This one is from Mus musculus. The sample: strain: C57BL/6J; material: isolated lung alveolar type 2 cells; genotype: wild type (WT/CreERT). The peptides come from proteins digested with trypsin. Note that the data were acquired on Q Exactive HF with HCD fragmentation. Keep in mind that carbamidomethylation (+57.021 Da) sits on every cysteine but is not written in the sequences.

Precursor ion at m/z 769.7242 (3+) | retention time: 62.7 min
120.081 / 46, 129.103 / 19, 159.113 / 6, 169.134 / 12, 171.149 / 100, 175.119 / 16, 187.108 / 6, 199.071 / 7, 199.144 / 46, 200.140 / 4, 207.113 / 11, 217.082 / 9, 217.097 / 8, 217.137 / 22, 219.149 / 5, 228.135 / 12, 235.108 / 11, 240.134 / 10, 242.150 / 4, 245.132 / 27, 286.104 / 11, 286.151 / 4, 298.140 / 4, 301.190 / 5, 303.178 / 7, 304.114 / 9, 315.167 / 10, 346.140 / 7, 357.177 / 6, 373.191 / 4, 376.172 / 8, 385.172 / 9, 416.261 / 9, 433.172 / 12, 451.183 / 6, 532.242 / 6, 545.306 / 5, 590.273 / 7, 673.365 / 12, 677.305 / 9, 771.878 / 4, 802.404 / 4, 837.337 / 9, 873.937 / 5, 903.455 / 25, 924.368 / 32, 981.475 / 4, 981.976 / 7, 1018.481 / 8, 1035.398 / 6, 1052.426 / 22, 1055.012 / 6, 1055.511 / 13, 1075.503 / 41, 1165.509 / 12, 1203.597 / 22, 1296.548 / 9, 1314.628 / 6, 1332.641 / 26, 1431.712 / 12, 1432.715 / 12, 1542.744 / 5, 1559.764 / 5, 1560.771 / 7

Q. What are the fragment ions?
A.
120.081: F immonium
159.113: int(SV-CO)
171.149: a(2)
175.119: y(1)
187.108: int(SV)
199.071: int(SE-H2O)
199.144: b(2)
200.140: int(VQ-CO)
207.113: int(FS-CO)
217.082: int(SE)
217.097: int(FS-H2O)
228.135: int(VQ)
235.108: int(FS)
242.150: int(IQ)
286.104: int(SES-H2O)
286.151: y(2)-NH3
303.178: y(2)
304.114: int(SES)
315.167: int(SVQ)
357.177: int(QVE)
416.261: y(3)
451.183: int(FSES)
545.306: y(4)
673.365: y(5)
771.878: y(13)-NH3++
802.404: y(6)
903.455: y(7)
981.475: y(17)++
981.976: y(17)++ isotope
1018.481: y(8)
1055.012: y(18)++
1055.511: y(18)++ isotope
1075.503: y(9)
1203.597: y(10)
1314.628: y(11)-H2O
1332.641: y(11)
1431.712: y(12)
1432.715: y(12) isotope
1542.744: y(13)-NH3
1559.764: y(13)
1560.771: y(13) isotope

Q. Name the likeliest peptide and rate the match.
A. {"VVFSESVQVEKGDTEQEIQR": "99%"}

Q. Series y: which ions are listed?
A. y1, y2, y3, y4, y5, y6, y7, y8, y9, y10, y11, y12, y13, y17 and y18.

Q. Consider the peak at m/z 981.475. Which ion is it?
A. Identity of m/z 981.475: y(17)++ - the last 17 residues (SESVQVEKGDTEQEIQR), charge 2+.